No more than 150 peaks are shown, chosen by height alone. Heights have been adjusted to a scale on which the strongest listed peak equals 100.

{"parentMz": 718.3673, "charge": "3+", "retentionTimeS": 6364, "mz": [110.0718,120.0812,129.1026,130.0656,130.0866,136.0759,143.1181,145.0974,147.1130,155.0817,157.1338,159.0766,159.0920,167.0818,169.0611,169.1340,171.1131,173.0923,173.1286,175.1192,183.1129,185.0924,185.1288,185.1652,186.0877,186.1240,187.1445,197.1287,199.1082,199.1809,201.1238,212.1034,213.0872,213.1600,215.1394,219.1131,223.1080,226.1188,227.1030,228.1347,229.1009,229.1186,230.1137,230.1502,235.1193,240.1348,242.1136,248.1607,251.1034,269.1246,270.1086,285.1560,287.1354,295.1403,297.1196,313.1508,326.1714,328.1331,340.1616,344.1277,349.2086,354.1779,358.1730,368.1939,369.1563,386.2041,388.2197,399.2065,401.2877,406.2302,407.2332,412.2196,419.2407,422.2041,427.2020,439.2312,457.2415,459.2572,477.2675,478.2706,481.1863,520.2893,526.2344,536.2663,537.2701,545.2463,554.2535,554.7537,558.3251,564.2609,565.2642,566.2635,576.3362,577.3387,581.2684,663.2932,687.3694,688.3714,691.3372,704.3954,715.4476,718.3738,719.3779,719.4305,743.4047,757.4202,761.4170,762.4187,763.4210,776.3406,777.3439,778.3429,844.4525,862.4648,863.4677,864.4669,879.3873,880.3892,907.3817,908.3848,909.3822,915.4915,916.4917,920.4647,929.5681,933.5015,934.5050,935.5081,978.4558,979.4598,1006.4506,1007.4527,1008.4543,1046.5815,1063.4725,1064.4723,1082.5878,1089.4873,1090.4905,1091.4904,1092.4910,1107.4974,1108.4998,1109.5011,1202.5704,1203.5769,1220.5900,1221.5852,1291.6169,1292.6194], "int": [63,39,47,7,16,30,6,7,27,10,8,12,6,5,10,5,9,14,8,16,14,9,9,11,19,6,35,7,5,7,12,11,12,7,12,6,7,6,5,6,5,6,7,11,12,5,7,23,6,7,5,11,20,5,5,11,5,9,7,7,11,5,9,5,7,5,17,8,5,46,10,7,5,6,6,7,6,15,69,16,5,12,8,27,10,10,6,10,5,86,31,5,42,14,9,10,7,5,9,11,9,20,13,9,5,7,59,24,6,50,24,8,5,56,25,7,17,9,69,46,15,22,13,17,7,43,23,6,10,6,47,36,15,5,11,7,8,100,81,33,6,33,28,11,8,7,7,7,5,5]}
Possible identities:
- C(pyrocam)LAVHPDMVTIATGQVAGTTK - 70%
- something else - 30%
Assignments: immonium H 110.0718, y(1)-H2O 129.1026, y(1)-NH3 130.0866, int AV-CO 143.1181, int AT-CO 145.0974, y(1) 147.1130, int AT-H2O 155.0817, int LA-CO 157.1338, int TG 159.0766, int AV 171.1131, int AT 173.0923, int VT-CO 173.1286, int VT-H2O 183.1129, int PD-CO 185.0924, int LA 185.1288, int GQ 186.0877, int TI-CO 187.1445, int TI-H2O 197.1287, int VT 201.1238, int ATG-H2O 212.1034, int PD 213.0872, int TI 215.1394, int QV 228.1347, a(2) 229.1009, int ATG 230.1137, y(2)-H2O 230.1502, int HP 235.1193, y(2) 248.1607, int TGQ-H2O 269.1246, int GQV 285.1560, int TGQ 287.1354, b(3) 328.1331, int PDM 344.1277, y(3) 349.2086, int ATGQ 358.1730, int TGQV 386.2041, y(4)-H2O 388.2197, a(4) 399.2065, y(4) 406.2302, y(4) iso1 407.2332, b(4) 427.2020, y(5)-H2O 459.2572, y(5) 477.2675, y(5) iso1 478.2706, int HPDM 481.1863, a(5) 536.2663, a(5) iso1 537.2701, b(10)-H2O^2+ 545.2463, b(10)^2+ 554.2535, y(6)-H2O 558.3251, b(5) 564.2609, b(5) iso1 565.2642, b(5) iso2 566.2635, y(6) 576.3362, y(6) iso1 577.3387, y(7)-NH3 687.3694, y(7)-NH3 iso1 688.3714, y(7) 704.3954, y(8)-H2O 743.4047, y(8) 761.4170, y(8) iso1 762.4187, y(8) iso2 763.4210, b(7) 776.3406, b(7) iso1 777.3439, b(7) iso2 778.3429, y(9)-H2O 844.4525, y(9) 862.4648, y(9) iso1 863.4677, y(9) iso2 864.4669, a(8) 879.3873, a(8) iso1 880.3892, b(8) 907.3817, b(8) iso1 908.3848, b(8) iso2 909.3822, y(10)-H2O 915.4915, y(10)-H2O iso1 916.4917, y(10) 933.5015, y(10) iso1 934.5050, y(10) iso2 935.5081, a(9) 978.4558, a(9) iso1 979.4598, b(9) 1006.4506, b(9) iso1 1007.4527, b(9) iso2 1008.4543, y(11) 1046.5815, b(10)-H2O 1089.4873, b(10)-H2O iso1 1090.4905, b(10)-H2O iso2 1091.4904, b(10)-H2O iso3 1092.4910, b(10) 1107.4974, b(10) iso1 1108.4998, b(10) iso2 1109.5011, b(11)-H2O 1202.5704, b(11)-H2O iso1 1203.5769, b(11) 1220.5900, b(11) iso1 1221.5852, b(12) 1291.6169, b(12) iso1 1292.6194

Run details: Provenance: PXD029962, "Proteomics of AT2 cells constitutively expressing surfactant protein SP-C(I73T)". The sample derives from Mus musculus. The sample: strain: C57BL/6J; material: isolated lung alveolar type 2 cells; genotype: wild type (WT/CreERT). Peptides were generated by digestion with trypsin. The instrument in this experiment was Q Exactive HF; ions were fragmented by HCD.